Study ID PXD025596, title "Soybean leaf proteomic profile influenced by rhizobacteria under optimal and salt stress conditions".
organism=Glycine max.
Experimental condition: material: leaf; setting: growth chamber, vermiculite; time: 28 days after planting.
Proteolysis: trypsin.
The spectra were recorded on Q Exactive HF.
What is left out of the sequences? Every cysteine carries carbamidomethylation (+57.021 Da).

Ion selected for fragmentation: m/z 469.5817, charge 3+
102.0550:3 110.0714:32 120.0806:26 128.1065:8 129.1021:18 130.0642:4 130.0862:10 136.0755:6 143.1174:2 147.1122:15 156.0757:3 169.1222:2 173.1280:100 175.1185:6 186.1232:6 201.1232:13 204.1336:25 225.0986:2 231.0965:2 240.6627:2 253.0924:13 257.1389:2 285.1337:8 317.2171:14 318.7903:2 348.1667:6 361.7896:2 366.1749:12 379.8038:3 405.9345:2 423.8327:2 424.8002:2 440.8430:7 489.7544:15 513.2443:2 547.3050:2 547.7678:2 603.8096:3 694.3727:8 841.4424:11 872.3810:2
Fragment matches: [(173.13, "a2"), (110.07, "immonium H"), (120.08, "immonium F"), (204.13, "y2"), (129.10, "y1-H2O"), (489.75, "y8++"), (147.11, "y1"), (317.22, "y3"), (253.09, "int. DH"), (201.12, "b2"), (366.17, "int. LDH"), (841.44, "y7"), (130.09, "y1-NH3"), (694.37, "y6"), (285.13, "int. HF"), (186.12, "y2-H2O"), (603.81, "y10++"), (102.06, "immonium E"), (257.14, "int. HF-CO"), (225.10, "int. DH-CO"), (231.10, "int. TE"), (513.24, "int. LDHF"), (547.31, "y5")]
Proposed sequence: SLLDHFFTELGK
Confidence: firm
Alternatives: none
Modifications: none
Elemental formula: C66H99N15O19
Intensity explained: 85%
Bond coverage: 8 of 11
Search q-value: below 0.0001